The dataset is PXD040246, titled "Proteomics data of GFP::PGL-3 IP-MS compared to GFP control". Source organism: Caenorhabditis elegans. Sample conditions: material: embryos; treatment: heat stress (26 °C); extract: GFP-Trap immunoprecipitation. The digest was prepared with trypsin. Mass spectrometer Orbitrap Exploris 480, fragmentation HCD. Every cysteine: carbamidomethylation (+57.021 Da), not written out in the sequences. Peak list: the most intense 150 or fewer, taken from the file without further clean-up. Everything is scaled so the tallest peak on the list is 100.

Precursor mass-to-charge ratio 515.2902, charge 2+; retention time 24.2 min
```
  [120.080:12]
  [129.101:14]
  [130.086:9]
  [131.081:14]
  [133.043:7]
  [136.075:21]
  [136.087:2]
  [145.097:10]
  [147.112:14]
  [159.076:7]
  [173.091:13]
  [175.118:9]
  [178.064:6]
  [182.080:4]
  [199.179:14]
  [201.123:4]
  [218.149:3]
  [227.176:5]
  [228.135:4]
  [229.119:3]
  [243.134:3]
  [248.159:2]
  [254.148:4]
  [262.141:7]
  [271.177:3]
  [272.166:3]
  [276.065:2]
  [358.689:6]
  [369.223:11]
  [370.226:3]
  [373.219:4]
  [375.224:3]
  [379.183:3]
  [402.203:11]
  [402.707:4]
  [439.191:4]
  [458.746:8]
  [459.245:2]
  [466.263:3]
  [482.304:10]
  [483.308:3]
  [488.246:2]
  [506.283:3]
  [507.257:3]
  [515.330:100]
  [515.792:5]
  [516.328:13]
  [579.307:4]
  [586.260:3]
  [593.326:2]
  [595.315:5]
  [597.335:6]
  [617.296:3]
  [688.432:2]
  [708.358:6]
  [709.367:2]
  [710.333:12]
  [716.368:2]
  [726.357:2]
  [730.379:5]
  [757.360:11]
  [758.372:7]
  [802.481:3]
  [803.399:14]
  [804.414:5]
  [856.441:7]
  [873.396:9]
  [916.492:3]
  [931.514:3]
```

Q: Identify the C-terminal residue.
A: K, that is, lysine.

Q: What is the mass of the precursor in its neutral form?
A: Applying (m/z − 1.00728) × 2 yields 1028.566 Da.

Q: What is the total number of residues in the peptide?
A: A total of 9 residues.

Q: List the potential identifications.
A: ILSHDVFAK [99%]

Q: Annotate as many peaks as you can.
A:
y1 147.11
a2 199.18
y1-H2O 129.10
y7 803.40
F immonium 120.08
y7^2 402.20
y1-NH3 130.09
y8^2 458.75
y6^2 358.69
b2 227.18
y7^2 iso1 402.71
y2-NH3 201.12
y5 579.31
int. SHDV 439.19
y8 916.49
parent-H2O^2 506.28
y2 218.15
y8^2 iso1 459.25
y6 716.37

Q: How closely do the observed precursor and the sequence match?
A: That is an error of +0.4 ppm, since the calculated m/z is 515.2900.

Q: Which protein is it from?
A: Vacuolar protein sorting-associated protein 52 homolog (vps-52, G5EFV8), residues 670 to 678.

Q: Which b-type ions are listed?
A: b2.